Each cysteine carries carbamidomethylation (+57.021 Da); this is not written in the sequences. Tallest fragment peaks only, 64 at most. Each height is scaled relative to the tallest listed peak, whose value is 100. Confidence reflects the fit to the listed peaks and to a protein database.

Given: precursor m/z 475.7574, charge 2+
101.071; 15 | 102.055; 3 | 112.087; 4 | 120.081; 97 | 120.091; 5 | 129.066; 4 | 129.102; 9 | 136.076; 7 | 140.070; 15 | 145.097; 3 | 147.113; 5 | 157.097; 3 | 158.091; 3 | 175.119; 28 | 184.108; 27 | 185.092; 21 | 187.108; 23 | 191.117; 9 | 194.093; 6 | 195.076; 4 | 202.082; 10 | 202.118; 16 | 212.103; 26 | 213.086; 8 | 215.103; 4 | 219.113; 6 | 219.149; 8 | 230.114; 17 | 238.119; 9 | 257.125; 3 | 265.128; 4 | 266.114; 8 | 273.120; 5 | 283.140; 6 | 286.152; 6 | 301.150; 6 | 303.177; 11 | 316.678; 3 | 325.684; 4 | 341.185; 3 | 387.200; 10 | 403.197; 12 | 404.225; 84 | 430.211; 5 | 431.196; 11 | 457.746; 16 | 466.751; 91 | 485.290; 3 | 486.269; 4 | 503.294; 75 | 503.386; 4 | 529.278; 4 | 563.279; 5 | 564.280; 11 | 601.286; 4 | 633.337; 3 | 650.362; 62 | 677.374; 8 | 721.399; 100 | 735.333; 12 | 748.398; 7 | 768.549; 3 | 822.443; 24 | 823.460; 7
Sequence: QTAFVTQR
Certainty: confident
Lower-ranked matches: none close
Formula: C41H67N13O13
Calculated monoisotopic mass: 949.4981 Da
Matched intensity: 72%
Bond coverage: 7 of 7
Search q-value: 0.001
From protein: ATP synthase F(0) complex subunit e, mitochondrial (RvY_07380-1, A0A1D1V543)
Protein positions: 19-26
Protein's organism: Ramazzottius varieornatus
Observed mass: 949.500 Da
Residues the ladder does not order: none
Fragment matches:
101.071; 15 <a1> | 102.055; 3 <none> | 112.087; 4 <imm(R-NH3)> | 120.081; 97 <imm(F)> | 120.091; 5 <none> | 129.066; 4 <none> | 129.102; 9 <none> | 136.076; 7 <none> | 140.070; 15 <none> | 145.097; 3 <none> | 147.113; 5 <none> | 157.097; 3 <none> | 158.091; 3 <y1-NH3> | 175.119; 28 <y1> | 184.108; 27 <none> | 185.092; 21 <none> | 187.108; 23 <none> | 191.117; 9 <int. AF-CO> | 194.093; 6 <none> | 195.076; 4 <none> | 202.082; 10 <none> | 202.118; 16 <a2> | 212.103; 26 <b2-H2O> | 213.086; 8 <b2-NH3> | 215.103; 4 <none> | 219.113; 6 <int. AF> | 219.149; 8 <none> | 230.114; 17 <b2> | 238.119; 9 <none> | 257.125; 3 <none> | 265.128; 4 <none> | 266.114; 8 <none> | 273.120; 5 <none> | 283.140; 6 <b3-H2O> | 286.152; 6 <y2-NH3> | 301.150; 6 <b3> | 303.177; 11 <y2> | 316.678; 3 <y5-H2O++> | 325.684; 4 <y5++> | 341.185; 3 <none> | 387.200; 10 <y3-NH3> | 403.197; 12 <none> | 404.225; 84 <y3> | 430.211; 5 <b4-H2O> | 431.196; 11 <b4-NH3> | 457.746; 16 <none> | 466.751; 91 <parent-H2O++> | 485.290; 3 <none> | 486.269; 4 <y4-NH3> | 503.294; 75 <y4> | 503.386; 4 <none> | 529.278; 4 <b5-H2O> | 563.279; 5 <none> | 564.280; 11 <none> | 601.286; 4 <none> | 633.337; 3 <y5-NH3> | 650.362; 62 <y5> | 677.374; 8 <none> | 721.399; 100 <y6> | 735.333; 12 <none> | 748.398; 7 <none> | 768.549; 3 <none> | 822.443; 24 <y7> | 823.460; 7 <none>

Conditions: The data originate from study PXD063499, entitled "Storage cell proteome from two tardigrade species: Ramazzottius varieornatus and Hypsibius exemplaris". The study covers Ramazzottius varieornatus and Hypsibius exemplaris. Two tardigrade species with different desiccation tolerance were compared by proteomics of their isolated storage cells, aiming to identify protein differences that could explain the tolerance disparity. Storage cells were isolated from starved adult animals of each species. Experimental condition: material: storage cells; treatment: starved 48 h. Digest: trypsin. Spectra were recorded on Orbitrap Exploris 480 using HCD fragmentation.